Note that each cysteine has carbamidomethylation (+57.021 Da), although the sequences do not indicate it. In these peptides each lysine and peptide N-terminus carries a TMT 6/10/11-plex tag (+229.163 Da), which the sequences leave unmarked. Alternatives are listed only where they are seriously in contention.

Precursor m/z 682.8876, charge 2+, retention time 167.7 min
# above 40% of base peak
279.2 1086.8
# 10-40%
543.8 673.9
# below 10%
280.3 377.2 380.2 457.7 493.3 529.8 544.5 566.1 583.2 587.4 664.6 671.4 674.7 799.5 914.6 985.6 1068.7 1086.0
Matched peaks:
279.2 y2
380.2 y3
377.2 b1
587.4 b3
799.5 b5
914.6 b6
985.6 b7
1086.8 b8
1068.7 b8-18
673.9 p-18^2+
ID: FPLVLDATPY (prob. 0.99)
Mods: only the fixed ones | Elemental formula: C64[13C]4H102N11[15N]O17 | Calculated monoisotopic mass: 1363.7590 Da | Mass error: +1.2 ppm | Share of listed intensity explained: 82% | Bond coverage: 6 of 9 | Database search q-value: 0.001 | Source protein: ubiquitinyl hydrolase 1 (PAPYR_3697, A0ABQ8UU85) | Neutral mass: 1363.761 Da | Cleavage: one end was not made by the enzyme | Order not fixed by the main ion series: P2-L3, V4-L5, P9-Y10

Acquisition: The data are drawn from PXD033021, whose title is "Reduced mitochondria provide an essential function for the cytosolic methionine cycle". The material is from Paratrimastix pyriformis. Experimental condition: material: cells; tmt channels: differential centrifugation subcellular fractions (LOPIT). Digestion of the proteins employed trypsin. The spectra come from Orbitrap Fusion, and fragmentation was by CID. MS2 resolution: low (0.5 m/z tolerance).